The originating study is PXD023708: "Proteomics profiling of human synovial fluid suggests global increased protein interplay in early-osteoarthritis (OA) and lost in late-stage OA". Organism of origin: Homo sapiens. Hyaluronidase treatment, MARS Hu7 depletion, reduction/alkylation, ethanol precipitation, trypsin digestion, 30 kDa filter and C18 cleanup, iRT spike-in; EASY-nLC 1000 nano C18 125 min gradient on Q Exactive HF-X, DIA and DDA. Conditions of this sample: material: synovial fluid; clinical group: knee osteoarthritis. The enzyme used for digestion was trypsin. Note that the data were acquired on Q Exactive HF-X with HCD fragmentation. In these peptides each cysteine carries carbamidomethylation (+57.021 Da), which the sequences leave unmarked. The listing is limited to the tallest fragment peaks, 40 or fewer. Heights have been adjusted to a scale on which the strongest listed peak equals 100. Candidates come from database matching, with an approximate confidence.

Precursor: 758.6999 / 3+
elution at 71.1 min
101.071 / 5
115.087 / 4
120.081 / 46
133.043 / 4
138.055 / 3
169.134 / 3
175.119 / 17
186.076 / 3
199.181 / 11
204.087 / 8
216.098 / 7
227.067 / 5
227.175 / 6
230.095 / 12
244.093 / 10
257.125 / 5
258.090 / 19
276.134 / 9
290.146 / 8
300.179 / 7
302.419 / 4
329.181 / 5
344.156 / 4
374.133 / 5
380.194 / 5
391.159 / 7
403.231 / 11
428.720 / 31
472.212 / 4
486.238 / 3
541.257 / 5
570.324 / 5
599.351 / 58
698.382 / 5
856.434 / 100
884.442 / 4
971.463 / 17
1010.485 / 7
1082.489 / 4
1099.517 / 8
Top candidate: LLSQQQADGSFQDPCPVLDR
Reliability: almost certain, 99%
Modified residues: only the fixed ones
Chemical formula: C96H152N28O34S
Calculated monoisotopic mass: 2273.0746 Da
Mass error: +1.4 ppm
Backbone bonds with an ion: 12 of 19
Protein: Complement C4-A (C4A, P0C0L4)
Observed mass: 2273.078 Da
Termini: one end was not made by the enzyme
Order not fixed by the main ion series: S3-Q5, A7-D8, G9-F11, P16-V17
Fragment ions: y_7 856.43, y_5 599.35, immonium F 120.08, y_7^2 428.72, int. PC 258.09, y_1 175.12, y_8 971.46, int. PC-CO 230.10, y_3 403.23, a_2 199.18, int. QD 244.09, int. FQ 276.13, y_9 1099.52, y_2 290.15, int. SQ 216.10, b_10-H2O 1010.49, int. FQD 391.16, y_5^2 300.18, b_2 227.18, int. LSQ 329.18, y_6^2 380.19, b_5 570.32, immonium Q 101.07, b_6 698.38, y_9-H2O^2 541.26, int. QQ 257.13, y_9-NH3 1082.49, immonium C(cam) 133.04, int. SQQ 344.16, b_8 884.44, int. SQQQ 472.21, y_8^2 486.24